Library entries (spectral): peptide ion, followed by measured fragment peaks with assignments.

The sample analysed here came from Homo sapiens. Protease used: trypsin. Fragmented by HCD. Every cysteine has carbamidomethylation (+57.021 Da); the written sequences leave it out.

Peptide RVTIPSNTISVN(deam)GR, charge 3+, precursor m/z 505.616
533.268=100 <y5>
232.141=61 <y2>
470.309=57 <b4>
347.167=37 <y3>
768.435=28 <b7>
869.484=23 <b8>
646.353=20 <y6>
136.076=19
654.395=18 <b6>
446.236=17 <y4>
851.475=16 <b8-H2O>
442.314=14 <a4>
426.238=13 <b8-H2O++>
435.246=12 <b8++>
636.384=10 <b6-H2O>
841.493=10 <a8>
120.081=9
468.784=9
175.119=9 <y1>
529.275=9
747.397=8 <y7>
187.144=8 <internal TI-CO>
330.140=7 <y3-NH3>
382.172=7
129.103=7
357.224=6 <b3>
642.360=6
201.124=6 <internal VT>
110.072=6
281.125=5 <internal PSN-H2O>
825.461=5
147.113=5
216.099=5 <internal NT>
198.088=5 <internal NT-H2O>
158.092=4 <y1-NH3>
159.113=4
412.241=4
417.235=4
102.056=4
299.138=4 <internal PSN>
516.245=4 <y5-NH3>
215.139=4 <internal TI>
130.087=3
185.092=3 <internal PS>
626.394=3 <a6>
740.440=3 <a7>
808.460=3
417.731=3
169.134=3
343.208=3
283.177=3
280.112=3
709.282=3
375.715=3 <b7-H2O++>
157.097=3 <internal PS-CO>
112.087=3 <imm(R-NH3)>
580.239=3
861.439=3 <y8>
288.203=2
141.102=2
413.234=2
671.421=2
101.071=2
143.118=2
Estimated probability: 99%

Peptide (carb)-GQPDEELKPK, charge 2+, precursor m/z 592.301
478.259=100 <y8++>
955.509=81 <y8>
186.087=44
244.166=43 <y2>
129.103=36 <y1-H2O>
118.062=33
101.072=26 <imm(Q)>
229.094=24 <b2>
471.172=21 <internal PDEE>
136.076=20
173.129=20
712.352=19 <internal PDEELK>
201.098=18 <a2>
584.256=18 <internal PDEEL>
533.779=17 <y9-NH3++>
101.035=17 <b1>
644.374=15
249.159=15
858.461=15 <y7>
129.066=14
372.261=13 <y3>
906.424=13
213.088=13 <internal PD>
147.113=13 <y1>
342.129=13 <internal PDE>
743.426=13 <y6>
747.376=12
171.150=12
110.072=12
175.120=11
226.155=10 <y2-H2O>
201.123=10
469.251=9 <y8-H2O++>
583.786=9 <p-NH3++>
533.281=8 <y9-H2O++>
169.061=8
380.138=8
185.092=8 <internal PD-CO>
158.092=7
485.344=7 <y4>
185.165=7
570.792=7
130.086=6 <y1-NH3>
141.066=6
804.418=6
556.257=6
102.055=6 <imm(E)>
251.151=6
553.282=5
120.082=5
633.320=5
613.797=5
199.145=5
614.392=3 <y5>
374.121=3 <internal DEE>
487.207=3 <internal DEEL>
245.076=3 <internal DE>
254.162=3
453.161=3
827.401=3
1059.511=3
901.420=3
879.383=3
261.156=3
Estimated probability: 99%